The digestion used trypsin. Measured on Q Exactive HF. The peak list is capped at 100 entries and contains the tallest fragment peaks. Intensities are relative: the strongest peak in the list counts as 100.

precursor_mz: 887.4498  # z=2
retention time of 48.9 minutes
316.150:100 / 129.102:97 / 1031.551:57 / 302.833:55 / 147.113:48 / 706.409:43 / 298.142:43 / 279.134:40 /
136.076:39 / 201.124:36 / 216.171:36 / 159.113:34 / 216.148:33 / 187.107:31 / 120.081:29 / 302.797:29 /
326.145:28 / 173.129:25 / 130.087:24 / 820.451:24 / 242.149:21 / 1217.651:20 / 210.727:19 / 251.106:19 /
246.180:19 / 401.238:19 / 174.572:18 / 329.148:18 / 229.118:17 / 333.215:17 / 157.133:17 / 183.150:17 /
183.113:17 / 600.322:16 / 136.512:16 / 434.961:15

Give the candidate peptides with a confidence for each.
LSDLQADPNNPLYSVK, probability 90%

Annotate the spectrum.
129.102 -> y1-18, 130.087 -> y1-17, 136.076 -> imm(Y), 147.113 -> y1, 159.113 -> internal SV-28, 173.129 -> a2, 183.113 -> b2-18, 187.107 -> internal SV, 201.124 -> b2, 229.118 -> internal DL, 242.149 -> internal LQ, 246.180 -> y2, 298.142 -> b3-18, 316.150 -> b3, 326.145 -> internal PNN, 333.215 -> y3, 706.409 -> y6, 820.451 -> y7, 1031.551 -> y9

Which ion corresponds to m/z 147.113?
At m/z 147.113: y1, corresponding to the last residue (K), charge 1+.